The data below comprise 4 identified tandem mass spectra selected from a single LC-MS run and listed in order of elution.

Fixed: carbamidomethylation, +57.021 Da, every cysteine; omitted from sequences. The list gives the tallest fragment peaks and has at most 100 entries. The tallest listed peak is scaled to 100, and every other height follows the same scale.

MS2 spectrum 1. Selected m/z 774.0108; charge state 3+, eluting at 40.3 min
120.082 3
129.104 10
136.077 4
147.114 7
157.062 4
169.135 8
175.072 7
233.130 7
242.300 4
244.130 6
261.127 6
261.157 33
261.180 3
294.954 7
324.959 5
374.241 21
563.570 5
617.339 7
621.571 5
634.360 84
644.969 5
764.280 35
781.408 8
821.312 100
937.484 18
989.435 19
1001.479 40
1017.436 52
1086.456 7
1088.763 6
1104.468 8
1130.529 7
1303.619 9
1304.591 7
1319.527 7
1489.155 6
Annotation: y1 +K = 147.114, y2 +N = 261.157, y3 +L = 374.241, y5 +PY = 634.360, y6 +M[Oxidation] = 781.408, y8 +GY = 1001.479, y11 +SSQ = 1303.619, b6 = 764.280, b7 +G = 821.312, b9 +PV = 1017.436, b10 +S = 1104.468, y1-H2O = 129.104, y2-NH3 = 244.130, y5-NH3 = 617.339, y8-CH4SO = 937.484, b10-H2O = 1086.456, a9 = 989.435, int(SS-H2O) = 157.062, int(SS) = 175.072, int(PY-CO) = 233.130, int(PY) = 261.127, imm. F = 120.082, imm. Y = 136.077
First choice: FRDDDDGPVSSQGYM[Oxidation]PYLNK
Probability: 90%
Error: -0.3 ppm; Explained intensity: 87%; Order taken from the database: F1-D6, P8-V9, S11-Q12, G13-Y14, P16-Y17

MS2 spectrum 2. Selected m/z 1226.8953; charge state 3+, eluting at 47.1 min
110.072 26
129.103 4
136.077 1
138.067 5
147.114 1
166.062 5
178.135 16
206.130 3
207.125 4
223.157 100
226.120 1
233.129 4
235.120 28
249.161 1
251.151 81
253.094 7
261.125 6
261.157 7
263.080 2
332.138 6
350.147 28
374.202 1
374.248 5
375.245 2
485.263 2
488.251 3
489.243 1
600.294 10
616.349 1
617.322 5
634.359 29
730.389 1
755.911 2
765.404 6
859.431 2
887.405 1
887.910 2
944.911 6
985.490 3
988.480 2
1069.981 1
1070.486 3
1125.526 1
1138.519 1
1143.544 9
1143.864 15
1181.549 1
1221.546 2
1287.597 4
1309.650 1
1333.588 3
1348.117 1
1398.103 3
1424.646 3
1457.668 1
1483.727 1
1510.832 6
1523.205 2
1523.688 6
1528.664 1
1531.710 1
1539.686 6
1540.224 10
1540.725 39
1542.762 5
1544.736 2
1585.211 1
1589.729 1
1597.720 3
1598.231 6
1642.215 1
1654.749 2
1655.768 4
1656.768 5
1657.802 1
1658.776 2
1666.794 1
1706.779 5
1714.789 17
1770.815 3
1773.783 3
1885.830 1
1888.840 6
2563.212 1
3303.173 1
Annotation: y1 +K = 147.114, y2 +N = 261.157, y3 +L = 374.248, y5 +PY = 634.359, y6 +M = 765.404, y8 +GY = 985.490, y11 +SSQ = 1287.597, y13 +PV = 1483.727, y14 +G = 1540.725, y15 +D = 1655.768, y16 +D = 1770.815, y17 +D = 1885.830, y27^2 = 1540.224, y28^2 +D = 1597.720, y30^2 +PH = 1714.789, b2 +HI = 251.151, b4 +PH = 485.263, b5 +D = 600.294, b18^2 = 1069.981, b26^2 = 1457.668, b27^2 +M = 1523.205, y1-H2O = 129.103, y5-NH3 = 617.322, y19-NH3^2 = 1070.486, y24-NH3^2 = 1398.103, y27-NH3^2 = 1531.710, b20-NH3^2 = 1138.519, a2 = 223.157, int(PH-CO) = 207.125, int(PY-CO) = 233.129, int(PH) = 235.120, int(HD) = 253.094, int(PY) = 261.125, int(PHD) = 350.147, int(PYLN) = 488.251, imm. H = 110.072, imm. Y = 136.077, y28^2 iso1 = 1598.231, y15 iso1 = 1656.768
First choice: HIPHDPVALEEHFRDDDDGPVSSQGYMPYLNK
Probability: 90%
Error: -5.6 ppm; Explained intensity: 75%; Order taken from the database: H1-I2, P3-H4, P6-D15, P20-V21, S22-Q24, G25-Y26, P28-Y29

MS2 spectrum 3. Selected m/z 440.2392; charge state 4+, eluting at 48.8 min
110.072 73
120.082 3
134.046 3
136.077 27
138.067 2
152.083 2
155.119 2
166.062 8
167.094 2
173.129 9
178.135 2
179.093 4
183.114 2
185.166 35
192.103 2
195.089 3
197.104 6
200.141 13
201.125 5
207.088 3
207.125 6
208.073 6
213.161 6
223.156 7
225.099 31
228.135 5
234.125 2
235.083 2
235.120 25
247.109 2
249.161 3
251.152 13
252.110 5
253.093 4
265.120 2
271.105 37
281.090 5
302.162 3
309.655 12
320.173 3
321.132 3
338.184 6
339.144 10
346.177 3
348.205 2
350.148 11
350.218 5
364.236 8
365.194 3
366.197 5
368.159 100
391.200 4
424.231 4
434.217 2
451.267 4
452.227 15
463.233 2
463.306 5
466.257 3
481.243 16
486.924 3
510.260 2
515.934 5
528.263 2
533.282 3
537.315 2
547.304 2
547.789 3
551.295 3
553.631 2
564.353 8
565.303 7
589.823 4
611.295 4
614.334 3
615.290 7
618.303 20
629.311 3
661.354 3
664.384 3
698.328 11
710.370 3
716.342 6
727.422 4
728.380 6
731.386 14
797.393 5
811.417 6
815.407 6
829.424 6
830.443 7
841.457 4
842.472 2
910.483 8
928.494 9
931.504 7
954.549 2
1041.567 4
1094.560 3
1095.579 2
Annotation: y1 +D = 134.046, y2 +H = 271.105, y3 +P = 368.159, y4 +I = 481.243, y5 +H = 618.303, y5^2 = 309.655, y6 +L = 731.386, y6^2 = 366.197, y8 +TV = 931.504, y8^2 = 466.257, y9 +Y = 1094.560, y9^2 = 547.789, y11^2 +NL = 661.354, y12^3 +H = 486.924, y13^3 +S = 515.934, y14^3 +L = 553.631, b2 +VL = 213.161, b5 +SHN = 551.295, b6 +L = 664.384, b8 +YT = 928.494, y2-H2O = 253.093, y3-H2O = 350.148, y4-H2O = 463.233, b5-H2O = 533.282, b8-H2O = 910.483, a2 = 185.166, int(LS-CO) = 173.129, int(LS-H2O) = 183.114, int(SH-CO) = 197.104, int(NL-CO) = 200.141, int(LS) = 201.125, int(SH-H2O) = 207.088, int(PH-CO) = 207.125, int(LH-CO) = 223.156, int(SH) = 225.099, int(NL) = 228.135, int(PH) = 235.120, int(YT-H2O) = 247.109, int(LH) = 251.152, int(HN) = 252.110, int(YT) = 265.120, int(LSH-H2O) = 320.173, int(SHN-H2O) = 321.132, int(LSH) = 338.184, int(SHN) = 339.144, int(HIP) = 348.205, int(VLH) = 350.218, int(LHI) = 364.236, int(HNL) = 365.194, int(NLY) = 391.200, int(TVLH) = 451.267, int(LSHN) = 452.227, int(VLHI) = 463.306, int(HNLY) = 528.263, imm. H = 110.072, imm. Y = 136.077
First choice: VLSHNLYTVLHIPHD
Probability: 99%
Error: +0.9 ppm; Explained intensity: 78%; Order taken from the database: none

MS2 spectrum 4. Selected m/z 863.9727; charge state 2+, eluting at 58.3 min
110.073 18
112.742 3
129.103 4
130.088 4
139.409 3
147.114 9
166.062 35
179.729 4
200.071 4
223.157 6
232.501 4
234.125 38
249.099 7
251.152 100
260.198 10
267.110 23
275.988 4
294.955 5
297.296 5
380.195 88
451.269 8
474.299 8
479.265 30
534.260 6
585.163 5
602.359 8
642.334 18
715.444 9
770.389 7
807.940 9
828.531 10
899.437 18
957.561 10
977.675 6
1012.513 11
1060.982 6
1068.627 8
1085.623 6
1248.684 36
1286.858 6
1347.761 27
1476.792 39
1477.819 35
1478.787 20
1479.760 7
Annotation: y1 +K = 147.114, y2 +L = 260.198, y4 +DV = 474.299, y5 +Q = 602.359, y6 +I = 715.444, y7 +L = 828.531, y8 +E = 957.561, y9 +Q = 1085.623, y10 +Y = 1248.684, y11 +V = 1347.761, y12 +E = 1476.792, b2 +IH = 251.152, b3 +E = 380.195, b4 +V = 479.265, b5 +Y = 642.334, b6 +Q = 770.389, b7 +E = 899.437, b8 +L = 1012.513, y1-H2O = 129.103, y1-NH3 = 130.088, a2 = 223.157, a4 = 451.269, int(HE-H2O) = 249.099, int(HE) = 267.110, int(YQEL) = 534.260, imm. H = 110.073
First choice: IHEVYQELIQDVLK
Probability: 99%
Error: +0.4 ppm; Explained intensity: 71%; Order taken from the database: I1-H2, D11-V12

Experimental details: The sample originates from Homo sapiens. Fragmented using HCD.